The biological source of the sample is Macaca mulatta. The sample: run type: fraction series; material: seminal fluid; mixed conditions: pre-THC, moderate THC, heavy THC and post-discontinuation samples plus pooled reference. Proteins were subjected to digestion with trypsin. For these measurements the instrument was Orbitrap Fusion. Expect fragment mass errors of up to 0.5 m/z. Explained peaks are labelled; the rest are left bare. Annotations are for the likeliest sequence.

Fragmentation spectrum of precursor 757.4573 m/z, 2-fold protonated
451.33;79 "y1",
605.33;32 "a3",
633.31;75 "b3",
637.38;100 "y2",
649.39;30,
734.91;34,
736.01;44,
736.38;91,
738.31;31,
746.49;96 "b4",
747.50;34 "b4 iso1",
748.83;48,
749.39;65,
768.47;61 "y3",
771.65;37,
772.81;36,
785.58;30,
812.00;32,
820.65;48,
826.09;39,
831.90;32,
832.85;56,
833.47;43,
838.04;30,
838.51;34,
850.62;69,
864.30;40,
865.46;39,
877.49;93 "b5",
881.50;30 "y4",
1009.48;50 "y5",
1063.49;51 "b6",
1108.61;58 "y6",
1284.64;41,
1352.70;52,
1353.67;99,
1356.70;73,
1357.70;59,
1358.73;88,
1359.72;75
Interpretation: [TMTpro]-TVQLMWK[TMTpro] (prob. 99%)
Mods: a TMTpro tag on the N-terminus and a TMTpro tag on K7
Chemical formula: C58[13C]14H118N12[15N]4O16S
Precursor mass error: +1.1 ppm
Backbone bonds with an ion: 6 of 6
Residues the ladder does not order: none